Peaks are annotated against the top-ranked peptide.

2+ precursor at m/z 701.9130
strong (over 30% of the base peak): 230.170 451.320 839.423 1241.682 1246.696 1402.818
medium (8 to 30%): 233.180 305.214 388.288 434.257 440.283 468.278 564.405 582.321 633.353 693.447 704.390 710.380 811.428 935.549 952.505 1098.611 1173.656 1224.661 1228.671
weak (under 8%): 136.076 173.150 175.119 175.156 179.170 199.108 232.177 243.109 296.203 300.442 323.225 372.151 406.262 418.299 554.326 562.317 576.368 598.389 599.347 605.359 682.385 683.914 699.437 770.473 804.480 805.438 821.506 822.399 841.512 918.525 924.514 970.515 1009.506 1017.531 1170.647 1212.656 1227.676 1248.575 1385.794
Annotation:
- 1402.818: parent
- 451.320: y1
- 305.214: whole tag
- 952.505: b6
- 434.257: b1
- 704.390: b4
- 633.353: b3
- 562.317: b2
- 699.437: y3
- 598.389: y2
- 805.438: b5
- 770.473: y4
- 924.514: a6
- 841.512: y5
- 406.262: a1
- 605.359: a3
ID: [TMTpro]-EQAATFK[TMTpro] (secure, 99%)
Mods: a TMTpro tag on the N-terminus and a TMTpro tag on K7 | Theoretical neutral mass: 1401.8113 Da | Precursor mass error: +0.1 ppm | Bonds covered: 6 of 6 | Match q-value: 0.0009 | Protein match: ATP-dependent RNA helicase DHX29 (DHX29, Q7Z478) | Protein positions: 276-282 | Residues the ladder does not order: none

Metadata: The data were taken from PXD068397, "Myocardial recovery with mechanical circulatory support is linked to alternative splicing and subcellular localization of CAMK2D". The origin of the sample is Homo sapiens. Heart tissue reduced/alkylated (TCEP, chloroacetamide), SP3 Lys-C/trypsin digestion, TiO2 then Fe-NTA phosphopeptide enrichment, TMTpro labelling, high-pH reversed-phase fractionation into 12 fractions, nanoLC C18 on Q Exactive HF-X, DDA top15 HCD. Peptides were produced with trypsin as the protease. Mass spectrometer used: Q Exactive HF-X. The software merged each recognised isotope cluster into one peak at charge 1.